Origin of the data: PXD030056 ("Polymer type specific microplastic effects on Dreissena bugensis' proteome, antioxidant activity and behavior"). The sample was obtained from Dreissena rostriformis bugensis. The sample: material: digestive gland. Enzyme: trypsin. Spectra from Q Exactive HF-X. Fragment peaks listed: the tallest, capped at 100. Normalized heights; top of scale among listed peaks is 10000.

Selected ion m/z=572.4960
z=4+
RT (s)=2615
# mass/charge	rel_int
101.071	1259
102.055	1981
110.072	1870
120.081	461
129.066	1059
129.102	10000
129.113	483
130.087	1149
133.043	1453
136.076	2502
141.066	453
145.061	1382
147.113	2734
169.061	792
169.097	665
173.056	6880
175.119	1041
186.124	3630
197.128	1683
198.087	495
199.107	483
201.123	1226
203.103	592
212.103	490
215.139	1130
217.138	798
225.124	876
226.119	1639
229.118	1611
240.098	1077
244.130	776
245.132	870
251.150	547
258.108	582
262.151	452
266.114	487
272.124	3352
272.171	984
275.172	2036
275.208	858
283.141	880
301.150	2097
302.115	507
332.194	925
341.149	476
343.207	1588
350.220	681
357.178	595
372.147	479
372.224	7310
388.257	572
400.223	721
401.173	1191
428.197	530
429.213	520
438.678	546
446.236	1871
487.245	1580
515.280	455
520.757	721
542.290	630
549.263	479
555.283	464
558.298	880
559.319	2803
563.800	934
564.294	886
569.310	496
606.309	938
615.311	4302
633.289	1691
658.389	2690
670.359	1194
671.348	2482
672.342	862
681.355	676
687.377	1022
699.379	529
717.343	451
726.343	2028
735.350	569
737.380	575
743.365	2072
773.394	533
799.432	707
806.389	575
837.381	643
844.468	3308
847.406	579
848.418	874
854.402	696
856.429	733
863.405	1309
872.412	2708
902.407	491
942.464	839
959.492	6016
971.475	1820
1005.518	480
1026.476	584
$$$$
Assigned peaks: 147.113 is y1, 275.208 is y2, 606.309 is y5, 735.350 is y6, 806.389 is y7, 863.405 is y8, 1026.476 is y9, 129.102 is y1-H2O, 130.087 is y1-NH3, 372.224 is y3-H2O, 244.130 is y4-H2O^2, 717.343 is y6-H2O, 225.124 is b2-H2O, 102.055 is a1, 215.139 is a2, 129.113 is imm. R, 133.043 is imm. C(cam), 136.076 is imm. Y
Ranked matches:
1. ELDPNRC(cam)ESC(cam)YGAETDDKK, strong, 90%
Mods: carbamidomethylation on C7 and carbamidomethylation on C10 | Monoisotopic mass: 2285.9529 Da | Precursor mass error: +0.9 ppm | Matched intensity: 26% | Cleavages seen: 7 of 18 | Protein match: Endoplasmic reticulum-Golgi intermediate compartment protein 3 (DPMN_069807, A0A9D4BUN5) | Residues whose order the peaks leave open: E1-C10, T15-D17
Likely also present: GKDWVINGQK, charge 2, m/z 572.81; its peaks: 186.124 is b2, 275.172 is y2, 301.150 is b3, 332.194 is y3, 446.236 is y4, 559.319 is y5, 658.389 is y6, 699.379 is b6, 844.468 is y7, 959.492 is y8